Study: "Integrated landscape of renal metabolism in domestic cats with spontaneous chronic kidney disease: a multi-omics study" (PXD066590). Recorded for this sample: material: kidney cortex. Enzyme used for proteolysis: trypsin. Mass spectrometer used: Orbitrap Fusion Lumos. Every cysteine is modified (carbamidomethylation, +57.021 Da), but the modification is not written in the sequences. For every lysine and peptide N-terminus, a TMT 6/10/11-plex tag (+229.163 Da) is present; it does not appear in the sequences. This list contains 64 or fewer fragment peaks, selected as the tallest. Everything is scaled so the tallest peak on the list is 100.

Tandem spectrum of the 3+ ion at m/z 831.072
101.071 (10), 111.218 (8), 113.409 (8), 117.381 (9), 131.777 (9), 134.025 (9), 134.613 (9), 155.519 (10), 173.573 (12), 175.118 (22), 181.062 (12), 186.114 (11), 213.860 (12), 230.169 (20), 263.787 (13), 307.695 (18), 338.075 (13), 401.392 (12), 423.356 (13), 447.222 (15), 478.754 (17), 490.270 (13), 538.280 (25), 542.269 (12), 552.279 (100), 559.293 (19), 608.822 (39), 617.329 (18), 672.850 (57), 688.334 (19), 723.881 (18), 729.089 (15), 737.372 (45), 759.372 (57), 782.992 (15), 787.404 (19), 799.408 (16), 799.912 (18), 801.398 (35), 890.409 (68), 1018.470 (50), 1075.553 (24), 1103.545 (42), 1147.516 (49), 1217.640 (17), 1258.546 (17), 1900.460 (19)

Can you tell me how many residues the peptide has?
A total of 19 residues.

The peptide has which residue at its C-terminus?
R, arginine.

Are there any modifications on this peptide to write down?
None.

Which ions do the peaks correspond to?
101.071 imm. Q; 175.118 y(1); 230.169 cleaved tag; 307.695 b(3)²⁺; 478.754 b(7)-H2O²⁺; 542.269 y(4)-NH3; 552.279 b(8)²⁺; 559.293 y(4); 608.822 b(9)²⁺; 672.850 b(10)²⁺; 688.334 y(5); 737.372 b(11)²⁺; 759.372 y(6); 801.398 b(12)²⁺; 890.409 y(7); 1018.470 y(8); 1075.553 a(8); 1103.545 b(8); 1147.516 y(9); 1258.546 y(10)-NH3

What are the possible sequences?
RLDGESSELQEQMAEQQQR
Est. probability: 99%

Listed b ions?
b3, b8, b9, b10, b11 and b12.